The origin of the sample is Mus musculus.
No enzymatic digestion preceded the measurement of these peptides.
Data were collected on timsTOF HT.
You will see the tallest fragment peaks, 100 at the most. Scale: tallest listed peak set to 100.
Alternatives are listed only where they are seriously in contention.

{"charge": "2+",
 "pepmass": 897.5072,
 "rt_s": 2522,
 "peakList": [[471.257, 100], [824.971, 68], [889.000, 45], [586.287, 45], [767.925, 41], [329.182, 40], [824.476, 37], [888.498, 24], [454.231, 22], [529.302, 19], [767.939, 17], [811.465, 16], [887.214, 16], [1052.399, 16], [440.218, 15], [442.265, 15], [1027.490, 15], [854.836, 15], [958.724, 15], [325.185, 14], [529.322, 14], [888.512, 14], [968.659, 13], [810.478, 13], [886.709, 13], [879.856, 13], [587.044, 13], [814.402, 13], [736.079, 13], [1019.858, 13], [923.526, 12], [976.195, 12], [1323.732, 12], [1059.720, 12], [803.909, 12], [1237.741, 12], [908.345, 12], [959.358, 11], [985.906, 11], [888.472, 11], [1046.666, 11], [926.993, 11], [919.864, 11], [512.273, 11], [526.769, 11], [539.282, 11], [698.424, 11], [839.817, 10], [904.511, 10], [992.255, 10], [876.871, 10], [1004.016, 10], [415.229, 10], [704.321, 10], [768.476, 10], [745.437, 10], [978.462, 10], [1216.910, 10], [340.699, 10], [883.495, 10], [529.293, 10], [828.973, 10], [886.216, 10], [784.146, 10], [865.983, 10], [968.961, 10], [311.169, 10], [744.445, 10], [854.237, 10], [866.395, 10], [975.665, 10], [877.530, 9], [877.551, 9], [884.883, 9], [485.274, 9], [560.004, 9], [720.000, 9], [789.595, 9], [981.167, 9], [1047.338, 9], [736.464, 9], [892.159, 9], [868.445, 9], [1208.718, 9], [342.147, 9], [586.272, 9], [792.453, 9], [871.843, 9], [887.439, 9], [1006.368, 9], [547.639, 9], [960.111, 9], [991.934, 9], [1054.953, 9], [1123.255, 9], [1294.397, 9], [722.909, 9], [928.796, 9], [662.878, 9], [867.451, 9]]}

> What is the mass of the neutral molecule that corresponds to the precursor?
A neutral mass of 1793.000 Da follows from (m/z − 1.00728) × 2.

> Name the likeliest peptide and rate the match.
QSLLSPLKLEVDPNIQ
Estimated probability: 98%

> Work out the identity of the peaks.
m/z 471.26: y4
m/z 586.29: y5
m/z 814.40: y7
m/z 329.18: b3
m/z 442.27: b4
m/z 529.30: b5
m/z 1208.72: b11
m/z 1323.73: b12
m/z 767.93: b14^2
m/z 824.48: b15^2
m/z 454.23: y4-NH3
m/z 824.97: y15-NH3^2
m/z 311.17: b3-H2O
m/z 512.27: b5-NH3
m/z 888.50: precursor-H2O^2
m/z 889.00: precursor-NH3^2
m/z 325.19: internal PNI
m/z 440.22: internal DPNI

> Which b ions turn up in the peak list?
b3, b4, b5, b11, b12, b14 and b15.

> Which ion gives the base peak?
The m/z 471.257 peak is y4, meaning the last 4 residues (PNIQ), charge 1+.

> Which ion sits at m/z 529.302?
You are looking at b5 at m/z 529.302, which corresponds to the first 5 residues (QSLLS), charge 1+.